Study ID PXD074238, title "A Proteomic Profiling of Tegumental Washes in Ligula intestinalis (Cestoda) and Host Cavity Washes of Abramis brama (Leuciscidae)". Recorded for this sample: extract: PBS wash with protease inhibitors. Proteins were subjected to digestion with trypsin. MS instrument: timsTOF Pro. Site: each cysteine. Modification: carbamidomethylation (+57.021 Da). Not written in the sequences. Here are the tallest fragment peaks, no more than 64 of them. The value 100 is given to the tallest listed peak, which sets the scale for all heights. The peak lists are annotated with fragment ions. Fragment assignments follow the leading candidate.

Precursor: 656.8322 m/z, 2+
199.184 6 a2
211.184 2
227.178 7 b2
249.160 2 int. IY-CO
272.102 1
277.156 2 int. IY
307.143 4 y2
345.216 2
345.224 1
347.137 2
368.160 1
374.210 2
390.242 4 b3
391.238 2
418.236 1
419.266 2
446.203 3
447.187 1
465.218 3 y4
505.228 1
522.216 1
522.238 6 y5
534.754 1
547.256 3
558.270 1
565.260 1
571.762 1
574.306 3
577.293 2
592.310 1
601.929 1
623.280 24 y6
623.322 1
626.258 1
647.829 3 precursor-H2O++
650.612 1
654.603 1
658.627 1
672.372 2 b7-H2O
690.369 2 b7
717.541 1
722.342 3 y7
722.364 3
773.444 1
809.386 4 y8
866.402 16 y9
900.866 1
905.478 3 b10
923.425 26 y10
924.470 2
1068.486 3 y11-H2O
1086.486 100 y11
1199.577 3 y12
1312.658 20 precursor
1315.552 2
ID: IIYGGSVTGGTCK (99%)
Modified residues: only the fixed ones
Monoisotopic mass: 1311.6493 Da
Precursor error: +0.4 ppm
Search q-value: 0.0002
Precursor neutral mass: 1311.650 Da
Order taken from the database: C12-K13